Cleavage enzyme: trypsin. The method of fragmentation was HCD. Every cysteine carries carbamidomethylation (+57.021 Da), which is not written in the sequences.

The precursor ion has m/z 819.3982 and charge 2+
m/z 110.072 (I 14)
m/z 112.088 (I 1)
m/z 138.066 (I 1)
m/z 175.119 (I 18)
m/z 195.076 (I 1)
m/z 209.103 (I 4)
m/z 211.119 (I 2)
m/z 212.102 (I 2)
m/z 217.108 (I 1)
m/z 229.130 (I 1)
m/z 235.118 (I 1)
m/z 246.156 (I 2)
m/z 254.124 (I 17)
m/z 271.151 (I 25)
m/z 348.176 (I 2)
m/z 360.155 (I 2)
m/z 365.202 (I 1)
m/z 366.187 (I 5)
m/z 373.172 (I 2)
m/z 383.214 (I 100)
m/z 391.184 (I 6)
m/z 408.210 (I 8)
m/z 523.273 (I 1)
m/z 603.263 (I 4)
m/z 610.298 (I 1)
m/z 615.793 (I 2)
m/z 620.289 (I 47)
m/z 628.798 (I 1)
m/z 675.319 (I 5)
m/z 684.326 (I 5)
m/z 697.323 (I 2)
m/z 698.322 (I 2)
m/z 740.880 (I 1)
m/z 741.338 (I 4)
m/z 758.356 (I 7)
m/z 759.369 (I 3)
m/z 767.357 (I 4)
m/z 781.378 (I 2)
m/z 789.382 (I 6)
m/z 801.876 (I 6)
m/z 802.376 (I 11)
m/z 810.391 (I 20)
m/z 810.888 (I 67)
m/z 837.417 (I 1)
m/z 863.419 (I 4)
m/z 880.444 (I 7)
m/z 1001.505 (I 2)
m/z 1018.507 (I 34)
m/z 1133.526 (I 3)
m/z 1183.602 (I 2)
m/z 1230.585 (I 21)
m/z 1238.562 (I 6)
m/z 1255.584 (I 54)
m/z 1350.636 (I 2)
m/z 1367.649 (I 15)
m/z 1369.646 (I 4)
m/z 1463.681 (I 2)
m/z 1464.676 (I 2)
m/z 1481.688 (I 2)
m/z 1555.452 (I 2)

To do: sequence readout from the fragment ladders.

From precursor m/z 819.3982 and charge 2+, the neutral mass comes to 1636.782 Da.

y series | from C-terminus | start H2O + H+ (19.018):
y1 175.119: +156.101 = R
y2 246.156: +71.037 = A
y3 383.214: +137.058 = H
y ion 758.356: +375.142 = a gap, not read here
y ion 1018.507: +260.151 = a gap, perhaps F + L/I
y ion 1133.526: +115.019 = D
y ion 1230.585: +97.059 = P
y ion 1367.649: +137.064 = H
Going from the last y ion to the whole peptide (MH+): 270.14 = a gap, perhaps N + R

b series (read from the N-terminus; start 1.007, a proton):
b2 271.151: +270.144 = a gap, perhaps N + R
b3 408.210: +137.059 = H
b5 620.289: +212.079 = a gap, perhaps D + P
b6 767.357: +147.068 = F
b7 880.444: +113.087 = L/I
b ion 1255.584: +375.140 = a gap, not read here
b ion 1463.681: +208.097 = a gap, perhaps A + H
End of the b ladder to MH+ - H2O: 156.10 = R

From these steps alone: [270.144 Da]HPDFL[375.140 Da]HAR. Any L could be I.

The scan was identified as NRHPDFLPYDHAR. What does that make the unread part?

- NR: calculated 270.144, observed 270.144
- PYD: calculated 375.143, observed 375.140
Calculated mass 1636.786 Da; observed 1636.782 Da.

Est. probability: 0.99
Fragment matches:
110.072  immonium H
112.088  immonium R-NH3
175.119  y1
209.103  int. HA
229.130  y2-NH3
235.118  int. HP
246.156  y2
254.124  b2-NH3
271.151  b2
360.155  int. PDF
365.202  y3-H2O
366.187  y3-NH3
383.214  y3
391.184  b3-NH3
408.210  b3
603.263  b5-NH3
615.793  y10(2+)
620.289  b5
675.319  y11-H2O(2+)
684.326  y11(2+)
741.338  y6-NH3
758.356  y6
767.357  b6
810.391  p-H2O(2+)
810.888  p-NH3(2+)
863.419  b7-NH3
880.444  b7
1018.507  y8
1133.526  y9
1230.585  y10
1238.562  b10-NH3
1255.584  b10
1367.649  y11
1463.681  b12
1464.676  b12 M+1